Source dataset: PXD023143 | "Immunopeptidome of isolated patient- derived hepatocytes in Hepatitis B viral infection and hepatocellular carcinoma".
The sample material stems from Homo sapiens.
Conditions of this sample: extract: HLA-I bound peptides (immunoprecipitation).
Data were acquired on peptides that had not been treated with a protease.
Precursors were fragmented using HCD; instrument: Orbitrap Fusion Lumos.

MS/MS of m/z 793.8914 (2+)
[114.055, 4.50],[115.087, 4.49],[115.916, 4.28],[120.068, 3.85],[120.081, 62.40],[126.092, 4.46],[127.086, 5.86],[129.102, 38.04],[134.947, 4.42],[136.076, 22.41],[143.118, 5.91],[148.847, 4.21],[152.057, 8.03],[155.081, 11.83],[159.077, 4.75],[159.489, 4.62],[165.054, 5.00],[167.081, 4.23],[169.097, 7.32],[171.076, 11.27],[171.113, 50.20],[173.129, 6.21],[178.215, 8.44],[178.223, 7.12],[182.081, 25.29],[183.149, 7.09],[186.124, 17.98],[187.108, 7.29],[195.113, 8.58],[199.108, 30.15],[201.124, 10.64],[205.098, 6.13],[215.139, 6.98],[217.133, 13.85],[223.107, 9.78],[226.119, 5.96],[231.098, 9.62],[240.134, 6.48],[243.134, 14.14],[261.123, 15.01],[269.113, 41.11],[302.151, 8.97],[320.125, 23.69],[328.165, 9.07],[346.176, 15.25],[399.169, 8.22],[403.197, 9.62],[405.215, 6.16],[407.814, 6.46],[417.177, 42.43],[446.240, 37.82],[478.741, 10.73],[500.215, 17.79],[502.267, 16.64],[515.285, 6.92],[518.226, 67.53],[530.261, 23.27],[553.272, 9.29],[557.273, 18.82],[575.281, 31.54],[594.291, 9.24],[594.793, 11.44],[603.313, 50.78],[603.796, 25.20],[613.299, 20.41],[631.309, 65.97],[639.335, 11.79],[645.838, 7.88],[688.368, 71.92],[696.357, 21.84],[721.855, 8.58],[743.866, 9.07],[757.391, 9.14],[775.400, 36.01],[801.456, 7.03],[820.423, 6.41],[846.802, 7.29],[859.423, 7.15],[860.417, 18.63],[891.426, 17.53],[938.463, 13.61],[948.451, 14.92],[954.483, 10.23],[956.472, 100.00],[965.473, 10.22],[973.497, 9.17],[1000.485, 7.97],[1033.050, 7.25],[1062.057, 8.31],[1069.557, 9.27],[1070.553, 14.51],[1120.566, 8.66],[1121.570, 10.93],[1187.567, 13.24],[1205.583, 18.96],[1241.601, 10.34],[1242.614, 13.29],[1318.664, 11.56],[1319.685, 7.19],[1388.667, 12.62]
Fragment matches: 182.081 = y1 | 269.113 = y2 | 639.335 = y5 | 696.357 = y6 | 859.423 = y7 | 956.472 = y8 | 478.741 = y8(2+) | 1069.557 = y9 | 1241.601 = y11 | 1388.667 = y12 | 199.108 = b2 | 346.176 = b3 | 403.197 = b4 | 518.226 = b5 | 631.309 = b6 | 891.426 = b8 | 948.451 = b9 | 1205.583 = b11 | 1318.664 = b12 | 938.463 = y8-18 | 328.165 = b3-18 | 500.215 = b5-18 | 613.299 = b6-18 | 530.261 = b10-17(2+) | 1187.567 = b11-18 | 594.291 = b11-18(2+) | 171.113 = a2 | 603.313 = a6 | 173.129 = int IS-28 | 186.124 = int GK | 201.124 = int IS | 205.098 = int FG | 215.139 = int EI-28 | 243.134 = int EI | 261.123 = int PY | 302.151 = int PFG | 320.125 = int FGD | 417.177 = int PFGD | 446.240 = int PYGK | 575.281 = int PYGKE | 688.368 = int PYGKEI | 120.081 = imm(F) | 136.076 = imm(Y) | 594.793 = b11-18(2+) M+1 | 1242.614 = y11 M+1
Best candidate: TPFGDIPYGKEISY - confident, 99%
Mods: none; Chemical formula: C75H107N15O23; Calculated mass: 1585.7664 Da; Precursor error: +1.1 ppm; Matched intensity: 68%; Source protein: Complement receptor type 1 (CR1, P17927); Position in protein: 1788-1801; Neutral mass: 1585.768 Da